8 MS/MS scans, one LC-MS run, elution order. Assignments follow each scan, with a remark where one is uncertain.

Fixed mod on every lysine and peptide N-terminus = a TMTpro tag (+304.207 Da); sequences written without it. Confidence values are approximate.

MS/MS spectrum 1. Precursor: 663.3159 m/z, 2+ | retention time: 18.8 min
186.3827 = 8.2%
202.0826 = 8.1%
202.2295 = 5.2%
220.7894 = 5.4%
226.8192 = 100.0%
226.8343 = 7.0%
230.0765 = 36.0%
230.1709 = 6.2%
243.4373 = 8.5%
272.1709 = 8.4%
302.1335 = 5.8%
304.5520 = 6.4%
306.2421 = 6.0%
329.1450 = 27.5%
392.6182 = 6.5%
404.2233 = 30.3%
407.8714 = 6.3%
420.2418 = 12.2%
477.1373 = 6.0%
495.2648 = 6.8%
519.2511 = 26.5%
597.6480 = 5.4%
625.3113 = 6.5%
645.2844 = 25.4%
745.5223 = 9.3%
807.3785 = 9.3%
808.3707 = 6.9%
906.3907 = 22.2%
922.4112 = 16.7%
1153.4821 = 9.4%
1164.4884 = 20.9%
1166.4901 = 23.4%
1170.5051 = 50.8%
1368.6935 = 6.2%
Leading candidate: DNGTDDQTR
Est. probability: 50%
Could also be: another sequence or form (prob. 50%)
Measured neutral mass: 1324.617 Da
Peak annotations: 404.2233: y3, 420.2418: b1, 519.2511: y4, 807.3785: b5, 906.3907: y8, 922.4112: b6

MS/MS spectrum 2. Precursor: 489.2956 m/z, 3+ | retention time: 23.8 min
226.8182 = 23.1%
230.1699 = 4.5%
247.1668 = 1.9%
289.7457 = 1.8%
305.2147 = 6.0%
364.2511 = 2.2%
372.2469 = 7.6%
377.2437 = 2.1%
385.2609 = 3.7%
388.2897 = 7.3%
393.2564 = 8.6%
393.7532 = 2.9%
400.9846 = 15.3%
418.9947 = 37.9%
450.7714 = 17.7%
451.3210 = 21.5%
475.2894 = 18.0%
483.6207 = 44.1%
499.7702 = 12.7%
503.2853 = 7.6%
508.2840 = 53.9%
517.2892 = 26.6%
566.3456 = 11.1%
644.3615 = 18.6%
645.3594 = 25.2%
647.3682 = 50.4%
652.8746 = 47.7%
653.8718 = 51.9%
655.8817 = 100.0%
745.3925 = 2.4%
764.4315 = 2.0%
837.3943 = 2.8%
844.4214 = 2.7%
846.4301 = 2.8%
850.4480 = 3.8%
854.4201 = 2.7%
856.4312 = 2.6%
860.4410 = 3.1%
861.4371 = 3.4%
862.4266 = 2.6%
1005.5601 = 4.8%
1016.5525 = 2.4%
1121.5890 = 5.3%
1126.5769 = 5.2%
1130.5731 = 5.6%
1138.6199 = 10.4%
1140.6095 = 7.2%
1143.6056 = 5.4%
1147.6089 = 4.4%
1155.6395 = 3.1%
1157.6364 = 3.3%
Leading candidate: RPARDDK
Est. probability: 55%
Could also be: another sequence or form (prob. 45%)
Measured neutral mass: 1464.865 Da
Peak annotations: 305.2147: tag ion, 393.2564: b4²⁺, 450.7714: b5²⁺, 451.3210: y1, 483.6207: prec-NH3³⁺, 499.7702: b6-NH3²⁺, 503.2853: y6²⁺, 508.2840: b6²⁺, 566.3456: y2, 1005.5601: y6

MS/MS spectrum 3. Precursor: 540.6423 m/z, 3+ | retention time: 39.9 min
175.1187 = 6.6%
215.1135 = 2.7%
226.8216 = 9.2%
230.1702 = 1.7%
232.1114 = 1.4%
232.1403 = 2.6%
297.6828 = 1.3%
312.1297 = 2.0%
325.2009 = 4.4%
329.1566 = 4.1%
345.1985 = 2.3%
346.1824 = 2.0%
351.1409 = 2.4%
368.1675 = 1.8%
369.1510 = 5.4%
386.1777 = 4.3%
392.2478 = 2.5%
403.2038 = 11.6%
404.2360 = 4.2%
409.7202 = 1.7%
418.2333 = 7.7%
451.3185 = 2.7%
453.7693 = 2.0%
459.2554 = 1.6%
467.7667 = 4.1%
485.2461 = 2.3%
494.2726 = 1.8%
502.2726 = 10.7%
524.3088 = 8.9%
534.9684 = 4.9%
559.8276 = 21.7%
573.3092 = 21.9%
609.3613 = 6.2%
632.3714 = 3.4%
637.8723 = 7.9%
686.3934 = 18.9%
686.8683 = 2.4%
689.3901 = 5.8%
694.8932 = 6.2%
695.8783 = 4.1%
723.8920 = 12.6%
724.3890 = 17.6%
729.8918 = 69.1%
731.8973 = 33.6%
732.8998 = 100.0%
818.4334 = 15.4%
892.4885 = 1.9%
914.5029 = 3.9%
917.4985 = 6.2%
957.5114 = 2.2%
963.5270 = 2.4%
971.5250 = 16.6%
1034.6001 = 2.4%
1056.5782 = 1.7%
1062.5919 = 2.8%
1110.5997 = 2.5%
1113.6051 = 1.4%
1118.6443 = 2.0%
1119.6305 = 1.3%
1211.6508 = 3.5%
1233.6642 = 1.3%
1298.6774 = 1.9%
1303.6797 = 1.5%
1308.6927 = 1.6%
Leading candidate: STRGEVLAVGNGR
Est. probability: 99%
Could also be: none close
Theoretical neutral mass: 1618.9076 Da
Precursor error: -1.5 ppm
Explained intensity: 43%
Measured neutral mass: 1618.905 Da
Residues the ladder does not order: T2-R3
Peak annotations: 175.1187: y1, 215.1135: y2-NH3, 232.1403: y2, 325.2009: b3²⁺, 329.1566: y3-NH3, 345.1985: b4-NH3²⁺, 346.1824: y3, 386.1777: y4-NH3, 392.2478: b1, 403.2038: y4, 409.7202: b5-NH3²⁺, 418.2333: b5²⁺, 459.2554: b6-NH3²⁺, 467.7667: b6²⁺, 485.2461: y5-NH3, 502.2726: y5, 524.3088: b7²⁺, 534.9684: prec-NH3³⁺, 559.8276: b8²⁺, 573.3092: y6, 609.3613: b9²⁺, 632.3714: b3-NH3, 637.8723: b10²⁺, 686.3934: y7, 689.3901: b4-NH3, 694.8932: b11²⁺, 818.4334: b5-NH3, 914.5029: y9, 917.4985: b6-NH3, 971.5250: y10, 1110.5997: y11-NH3, 1118.6443: b8, 1211.6508: y12-NH3

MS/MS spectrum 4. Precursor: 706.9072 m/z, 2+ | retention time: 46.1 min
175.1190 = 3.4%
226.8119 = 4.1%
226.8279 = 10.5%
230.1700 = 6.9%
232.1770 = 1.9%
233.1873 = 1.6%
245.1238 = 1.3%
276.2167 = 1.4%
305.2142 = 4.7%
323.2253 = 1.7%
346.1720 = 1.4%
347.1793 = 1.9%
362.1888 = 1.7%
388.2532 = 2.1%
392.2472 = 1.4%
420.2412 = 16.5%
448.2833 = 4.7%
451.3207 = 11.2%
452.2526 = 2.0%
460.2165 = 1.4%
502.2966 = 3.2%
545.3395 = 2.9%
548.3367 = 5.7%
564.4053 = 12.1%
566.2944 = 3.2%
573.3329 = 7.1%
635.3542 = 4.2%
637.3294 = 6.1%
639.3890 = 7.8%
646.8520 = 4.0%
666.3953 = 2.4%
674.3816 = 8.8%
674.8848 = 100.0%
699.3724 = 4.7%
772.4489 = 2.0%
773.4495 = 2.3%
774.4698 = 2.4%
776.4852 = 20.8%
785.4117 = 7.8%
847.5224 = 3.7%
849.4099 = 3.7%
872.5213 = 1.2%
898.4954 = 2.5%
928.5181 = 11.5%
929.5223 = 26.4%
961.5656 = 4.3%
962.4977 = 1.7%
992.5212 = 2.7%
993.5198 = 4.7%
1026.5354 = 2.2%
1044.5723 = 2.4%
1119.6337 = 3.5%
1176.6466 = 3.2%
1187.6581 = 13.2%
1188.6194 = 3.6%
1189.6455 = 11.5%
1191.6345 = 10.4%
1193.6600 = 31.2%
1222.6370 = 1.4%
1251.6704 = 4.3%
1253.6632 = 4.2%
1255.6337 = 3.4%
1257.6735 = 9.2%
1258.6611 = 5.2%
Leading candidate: M[Oxidation]NAPDIK
Est. probability: 90%
Could also be: none close
Theoretical neutral mass: 1411.7990 Da
Precursor error: +0.6 ppm
Explained intensity: 20%
Measured neutral mass: 1411.800 Da
Residues the ladder does not order: P4-D5
Peak annotations: 305.2142: tag ion, 451.3207: y1, 452.2526: b1, 502.2966: b2-CH4SO, 564.4053: y2, 566.2944: b2, 573.3329: b3-CH4SO, 637.3294: b3, 776.4852: y4, 785.4117: b5-CH4SO, 847.5224: y5, 849.4099: b5, 898.4954: b6-CH4SO, 961.5656: y6, 962.4977: b6

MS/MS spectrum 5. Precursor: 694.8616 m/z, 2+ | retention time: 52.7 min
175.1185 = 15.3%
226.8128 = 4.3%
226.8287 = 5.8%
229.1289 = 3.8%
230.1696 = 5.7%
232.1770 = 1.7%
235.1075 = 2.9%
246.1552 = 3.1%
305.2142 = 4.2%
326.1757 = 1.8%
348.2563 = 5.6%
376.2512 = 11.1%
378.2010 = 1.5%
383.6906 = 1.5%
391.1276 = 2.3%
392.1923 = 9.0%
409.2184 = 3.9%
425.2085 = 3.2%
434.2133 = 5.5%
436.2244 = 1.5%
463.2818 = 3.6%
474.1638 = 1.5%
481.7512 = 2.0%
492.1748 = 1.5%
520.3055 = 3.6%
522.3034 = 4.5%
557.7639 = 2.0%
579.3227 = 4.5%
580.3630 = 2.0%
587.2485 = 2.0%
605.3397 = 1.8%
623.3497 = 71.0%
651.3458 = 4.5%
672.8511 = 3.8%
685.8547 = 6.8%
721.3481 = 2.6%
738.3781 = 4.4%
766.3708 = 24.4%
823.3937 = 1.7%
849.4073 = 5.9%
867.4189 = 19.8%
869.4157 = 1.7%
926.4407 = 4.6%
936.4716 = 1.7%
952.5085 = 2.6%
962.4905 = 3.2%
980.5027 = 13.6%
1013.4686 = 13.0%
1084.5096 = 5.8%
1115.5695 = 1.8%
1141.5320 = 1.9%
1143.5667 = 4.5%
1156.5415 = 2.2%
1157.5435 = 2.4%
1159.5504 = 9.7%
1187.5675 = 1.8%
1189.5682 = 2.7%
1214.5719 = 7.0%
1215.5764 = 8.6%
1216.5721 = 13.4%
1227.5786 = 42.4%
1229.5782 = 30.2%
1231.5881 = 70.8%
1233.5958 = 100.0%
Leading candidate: ASGMDTLYAR
Est. probability: 99%
Could also be: none close
Theoretical neutral mass: 1387.7090 Da
Precursor error: -0.3 ppm
Explained intensity: 42%
Measured neutral mass: 1387.709 Da
Residues the ladder does not order: none
Peak annotations: 175.1185: y1, 229.1289: y2-NH3, 246.1552: y2, 305.2142: tag ion, 348.2563: a1, 376.2512: b1, 378.2010: internal TLY, 391.1276: internal SGMD, 392.1923: y3-NH3, 409.2184: y3, 463.2818: b2, 520.3055: b3, 522.3034: y4, 605.3397: y5-H2O, 623.3497: y5, 651.3458: b4, 685.8547: prec-H2O²⁺, 721.3481: y6-NH3, 738.3781: y6, 766.3708: b5, 849.4073: b6-H2O, 867.4189: b6, 869.4157: y7, 926.4407: y8, 952.5085: a7, 962.4905: b7-H2O, 980.5027: b7, 1013.4686: y9, 1115.5695: a8, 1143.5667: b8

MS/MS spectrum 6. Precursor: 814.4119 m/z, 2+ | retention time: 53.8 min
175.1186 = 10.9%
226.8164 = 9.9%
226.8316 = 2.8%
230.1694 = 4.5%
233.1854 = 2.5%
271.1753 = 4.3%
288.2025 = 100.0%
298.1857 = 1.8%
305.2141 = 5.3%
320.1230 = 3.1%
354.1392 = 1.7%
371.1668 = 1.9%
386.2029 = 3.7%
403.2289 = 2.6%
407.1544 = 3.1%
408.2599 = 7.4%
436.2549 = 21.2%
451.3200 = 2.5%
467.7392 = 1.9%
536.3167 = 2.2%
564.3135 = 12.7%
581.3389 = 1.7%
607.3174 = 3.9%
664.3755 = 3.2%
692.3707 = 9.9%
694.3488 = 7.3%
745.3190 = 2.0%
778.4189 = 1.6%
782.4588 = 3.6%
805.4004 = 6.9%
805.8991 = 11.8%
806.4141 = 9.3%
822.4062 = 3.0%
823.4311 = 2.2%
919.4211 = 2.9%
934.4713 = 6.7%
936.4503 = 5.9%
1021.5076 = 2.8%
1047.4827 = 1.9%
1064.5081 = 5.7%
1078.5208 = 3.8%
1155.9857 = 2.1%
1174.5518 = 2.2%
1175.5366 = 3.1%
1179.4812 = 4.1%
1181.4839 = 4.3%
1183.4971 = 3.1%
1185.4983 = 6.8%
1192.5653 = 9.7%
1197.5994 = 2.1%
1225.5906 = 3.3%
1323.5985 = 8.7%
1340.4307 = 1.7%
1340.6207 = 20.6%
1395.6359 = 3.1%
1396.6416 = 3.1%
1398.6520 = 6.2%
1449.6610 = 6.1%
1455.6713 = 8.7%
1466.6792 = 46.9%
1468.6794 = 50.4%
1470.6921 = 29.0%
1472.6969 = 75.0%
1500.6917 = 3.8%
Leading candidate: MQQNQSGFDLR
Est. probability: 99%
Could also be: none close
Theoretical neutral mass: 1626.8109 Da
Precursor error: -1.0 ppm
Explained intensity: 52%
Measured neutral mass: 1626.809 Da
Residues the ladder does not order: none
Peak annotations: 175.1186: y1, 271.1753: y2-NH3, 288.2025: y2, 305.2141: tag ion, 320.1230: internal GFD, 371.1668: internal QQN, 386.2029: y3-NH3, 403.2289: y3, 407.1544: internal SGFD, 408.2599: a1, 436.2549: b1, 536.3167: a2, 564.3135: b2, 607.3174: y5, 664.3755: a3, 692.3707: b3, 694.3488: y6, 778.4189: a4, 805.4004: prec-H2O²⁺, 805.8991: prec-NH3²⁺, 806.4141: b4, 822.4062: y7, 919.4211: y8-NH3, 934.4713: b5, 936.4503: y8, 1021.5076: b6, 1047.4827: y9-NH3, 1064.5081: y9, 1078.5208: b7, 1174.5518: y10-H2O, 1175.5366: y10-NH3, 1192.5653: y10, 1197.5994: a8, 1225.5906: b8, 1323.5985: b9-NH3, 1340.6207: b9

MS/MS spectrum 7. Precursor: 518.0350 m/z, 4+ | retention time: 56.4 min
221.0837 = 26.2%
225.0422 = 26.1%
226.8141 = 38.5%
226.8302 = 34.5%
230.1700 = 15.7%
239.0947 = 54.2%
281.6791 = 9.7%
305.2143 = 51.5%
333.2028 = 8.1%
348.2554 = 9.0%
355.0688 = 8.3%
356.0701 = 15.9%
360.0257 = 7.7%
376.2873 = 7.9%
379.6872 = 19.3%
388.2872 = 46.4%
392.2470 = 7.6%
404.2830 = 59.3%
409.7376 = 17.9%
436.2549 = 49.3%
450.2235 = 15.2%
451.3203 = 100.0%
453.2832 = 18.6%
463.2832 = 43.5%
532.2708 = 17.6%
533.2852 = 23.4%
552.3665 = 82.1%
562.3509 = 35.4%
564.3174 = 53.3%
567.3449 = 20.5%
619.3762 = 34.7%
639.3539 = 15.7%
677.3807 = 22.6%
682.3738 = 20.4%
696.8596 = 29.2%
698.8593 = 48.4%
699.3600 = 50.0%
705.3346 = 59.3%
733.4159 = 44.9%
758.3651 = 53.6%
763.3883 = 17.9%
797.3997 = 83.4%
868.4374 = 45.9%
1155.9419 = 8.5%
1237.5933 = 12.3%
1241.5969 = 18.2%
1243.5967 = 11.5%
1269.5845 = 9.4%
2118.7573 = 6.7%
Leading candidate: MQIDSKPEELDR
Est. probability: 99%
Could also be: none close
Theoretical neutral mass: 2068.1120 Da
Precursor error: -0.5 ppm
Explained intensity: 19%
Measured neutral mass: 2068.111 Da
Residues the ladder does not order: S5-K6, P7-E8, E9-R12
Peak annotations: 305.2143: tag ion, 379.6872: y6²⁺, 436.2549: b1, 532.2708: y4, 564.3174: b2, 639.3539: y8²⁺, 696.8596: y9²⁺, 758.3651: y6

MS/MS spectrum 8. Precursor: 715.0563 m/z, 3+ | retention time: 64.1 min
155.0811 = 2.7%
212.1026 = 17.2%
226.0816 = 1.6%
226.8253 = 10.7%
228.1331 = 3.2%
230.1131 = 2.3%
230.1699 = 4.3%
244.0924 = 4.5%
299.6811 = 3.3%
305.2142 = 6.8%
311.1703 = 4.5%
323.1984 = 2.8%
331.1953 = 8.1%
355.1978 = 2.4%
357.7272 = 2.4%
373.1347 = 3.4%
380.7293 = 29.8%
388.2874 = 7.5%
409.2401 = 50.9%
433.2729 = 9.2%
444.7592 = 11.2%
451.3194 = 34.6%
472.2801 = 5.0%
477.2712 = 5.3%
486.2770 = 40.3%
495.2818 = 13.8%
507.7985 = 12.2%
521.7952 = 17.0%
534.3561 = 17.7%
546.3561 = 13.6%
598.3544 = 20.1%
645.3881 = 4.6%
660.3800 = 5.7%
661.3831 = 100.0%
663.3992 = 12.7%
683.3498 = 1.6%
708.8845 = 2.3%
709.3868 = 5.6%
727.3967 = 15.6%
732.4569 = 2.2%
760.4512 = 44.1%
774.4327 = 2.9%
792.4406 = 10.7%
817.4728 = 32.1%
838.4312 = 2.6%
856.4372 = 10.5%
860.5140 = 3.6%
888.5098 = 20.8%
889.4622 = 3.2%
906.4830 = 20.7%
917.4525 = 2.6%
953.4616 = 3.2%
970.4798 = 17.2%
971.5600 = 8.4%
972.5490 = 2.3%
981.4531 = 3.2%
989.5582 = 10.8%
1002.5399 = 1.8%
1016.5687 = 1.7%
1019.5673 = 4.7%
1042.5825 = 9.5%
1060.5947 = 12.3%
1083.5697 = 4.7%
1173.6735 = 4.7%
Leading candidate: GALDVGATAINEEM[Oxidation]K
Est. probability: 99%
Could also be: none close
Theoretical neutral mass: 2142.1488 Da
Precursor error: -0.8 ppm
Explained intensity: 65%
Measured neutral mass: 2142.147 Da
Residues the ladder does not order: G1-A2
Peak annotations: 212.1026: internal GAT-H2O, 226.0816: internal NE-H2O, 228.1331: internal IN, 230.1131: internal GAT, 244.0924: internal NE, 299.6811: y2²⁺, 305.2142: tag ion, 355.1978: y3-H2O²⁺, 373.1347: internal NEE, 433.2729: b2, 451.3194: y1, 534.3561: y2-CH4SO, 546.3561: b3, 598.3544: y2, 661.3831: b4, 663.3992: y3-CH4SO, 683.3498: y10-H2O²⁺, 709.3868: prec-NH3³⁺, 727.3967: y3, 732.4569: a5, 760.4512: b5, 792.4406: y4-CH4SO, 817.4728: b6, 838.4312: y4-H2O, 856.4372: y4, 860.5140: a7, 888.5098: b7, 906.4830: y5-CH4SO, 953.4616: y5-NH3, 970.4798: y5, 989.5582: b8, 1019.5673: y6-CH4SO, 1042.5825: b9-H2O, 1060.5947: b9, 1083.5697: y6, 1173.6735: b10

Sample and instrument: Protease used: trypsin. Acquisition instrument: Orbitrap Fusion Lumos.